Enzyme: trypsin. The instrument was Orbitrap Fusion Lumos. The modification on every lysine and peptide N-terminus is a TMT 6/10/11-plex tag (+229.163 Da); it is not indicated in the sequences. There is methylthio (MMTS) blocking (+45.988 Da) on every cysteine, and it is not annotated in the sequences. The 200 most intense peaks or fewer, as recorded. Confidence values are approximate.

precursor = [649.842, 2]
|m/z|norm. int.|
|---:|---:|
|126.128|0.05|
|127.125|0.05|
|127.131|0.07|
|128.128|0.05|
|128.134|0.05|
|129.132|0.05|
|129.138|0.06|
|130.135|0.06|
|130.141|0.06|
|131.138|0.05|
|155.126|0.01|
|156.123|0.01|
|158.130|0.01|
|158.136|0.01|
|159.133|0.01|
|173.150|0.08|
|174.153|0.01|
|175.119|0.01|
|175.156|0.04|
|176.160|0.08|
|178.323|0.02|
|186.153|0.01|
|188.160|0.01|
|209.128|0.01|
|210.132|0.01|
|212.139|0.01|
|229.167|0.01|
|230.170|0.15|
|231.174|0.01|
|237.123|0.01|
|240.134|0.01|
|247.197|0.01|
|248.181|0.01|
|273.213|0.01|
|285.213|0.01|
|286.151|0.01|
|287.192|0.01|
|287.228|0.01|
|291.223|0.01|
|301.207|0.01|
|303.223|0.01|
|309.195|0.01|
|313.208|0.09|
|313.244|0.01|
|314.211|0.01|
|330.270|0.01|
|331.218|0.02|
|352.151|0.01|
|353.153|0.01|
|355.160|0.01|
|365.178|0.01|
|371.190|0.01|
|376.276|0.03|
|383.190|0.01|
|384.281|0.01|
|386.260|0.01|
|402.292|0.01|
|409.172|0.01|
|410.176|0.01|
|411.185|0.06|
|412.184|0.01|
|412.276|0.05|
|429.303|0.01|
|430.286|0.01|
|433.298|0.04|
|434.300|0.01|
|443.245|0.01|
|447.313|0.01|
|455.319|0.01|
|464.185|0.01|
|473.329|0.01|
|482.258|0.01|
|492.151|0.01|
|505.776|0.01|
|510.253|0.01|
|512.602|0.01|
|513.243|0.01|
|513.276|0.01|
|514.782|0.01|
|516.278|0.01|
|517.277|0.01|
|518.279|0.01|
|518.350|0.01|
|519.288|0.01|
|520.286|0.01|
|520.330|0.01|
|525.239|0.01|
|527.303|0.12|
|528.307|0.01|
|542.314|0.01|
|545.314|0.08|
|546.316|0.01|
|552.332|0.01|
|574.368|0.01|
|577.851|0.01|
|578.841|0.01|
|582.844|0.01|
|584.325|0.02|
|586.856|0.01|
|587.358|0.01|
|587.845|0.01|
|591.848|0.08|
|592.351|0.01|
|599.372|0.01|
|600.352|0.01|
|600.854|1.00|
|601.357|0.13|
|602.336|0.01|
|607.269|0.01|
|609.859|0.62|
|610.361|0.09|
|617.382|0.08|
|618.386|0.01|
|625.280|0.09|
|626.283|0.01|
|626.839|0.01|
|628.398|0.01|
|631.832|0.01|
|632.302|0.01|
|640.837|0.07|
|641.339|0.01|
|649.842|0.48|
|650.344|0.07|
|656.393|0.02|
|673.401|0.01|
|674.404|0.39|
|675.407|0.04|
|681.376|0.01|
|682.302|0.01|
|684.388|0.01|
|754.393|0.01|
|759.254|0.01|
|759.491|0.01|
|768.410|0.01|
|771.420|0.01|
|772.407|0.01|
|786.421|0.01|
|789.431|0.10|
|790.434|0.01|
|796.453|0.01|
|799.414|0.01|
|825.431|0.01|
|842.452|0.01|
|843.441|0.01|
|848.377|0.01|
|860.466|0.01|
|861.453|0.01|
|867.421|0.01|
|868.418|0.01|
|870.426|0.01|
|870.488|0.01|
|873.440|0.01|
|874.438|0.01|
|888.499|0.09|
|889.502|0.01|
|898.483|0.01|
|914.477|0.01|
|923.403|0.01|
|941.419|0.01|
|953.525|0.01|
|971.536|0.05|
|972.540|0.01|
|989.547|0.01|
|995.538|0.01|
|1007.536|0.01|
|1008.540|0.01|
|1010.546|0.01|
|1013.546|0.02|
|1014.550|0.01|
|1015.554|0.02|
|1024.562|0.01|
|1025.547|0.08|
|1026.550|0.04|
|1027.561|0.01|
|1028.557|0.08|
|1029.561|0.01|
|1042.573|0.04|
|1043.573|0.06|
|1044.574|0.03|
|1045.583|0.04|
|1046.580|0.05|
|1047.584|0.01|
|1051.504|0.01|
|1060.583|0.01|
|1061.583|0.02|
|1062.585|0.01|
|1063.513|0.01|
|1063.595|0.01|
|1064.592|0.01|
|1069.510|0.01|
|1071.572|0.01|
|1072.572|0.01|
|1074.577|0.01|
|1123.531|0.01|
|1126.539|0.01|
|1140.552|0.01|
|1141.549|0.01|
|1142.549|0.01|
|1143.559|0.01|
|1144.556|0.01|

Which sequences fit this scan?
T[+79.9663]VDGPSGK
Reliability: 99%

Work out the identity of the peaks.
600.854	precursor-H3PO4++
649.842	precursor++
674.404	y5
230.170	cleaved tag
601.357	precursor-H3PO4++ 13C
527.303	b3-H3PO4
789.431	y6
625.280	b3
888.499	y7
617.382	y4
640.837	precursor-H2O++
650.344	precursor++ 13C
127.131	tag reporter
129.138	tag reporter
130.141	tag reporter
411.185	b1
130.135	tag reporter
128.128	tag reporter
128.134	tag reporter
412.276	b2-H3PO4
131.138	tag reporter
129.132	tag reporter
126.128	tag reporter
127.125	tag reporter
433.298	y2
675.407	y5 13C
376.276	y1
656.393	y5-H2O
584.325	b4-H3PO4
771.420	y6-H2O
520.330	y3
682.302	b4
641.339	precursor-H2O++ 13C
790.434	y6 13C
889.502	y7 13C
870.488	y7-H2O
510.253	b2
618.386	y4 13C
599.372	y4-H2O
626.283	b3 13C
825.431	b7-H3PO4
772.407	y6-NH3
412.184	b1 13C
309.195	y4++
528.307	b3-H3PO4 13C
607.269	b3-H2O
768.410	b6-H3PO4
231.174	cleaved tag 13C
482.258	a2
383.190	a1
600.352	y4-NH3
848.377	b6-H2O
681.376	b5-H3PO4
434.300	y2 13C
923.403	b7

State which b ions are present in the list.
b1, b2, b3, b4 and b7.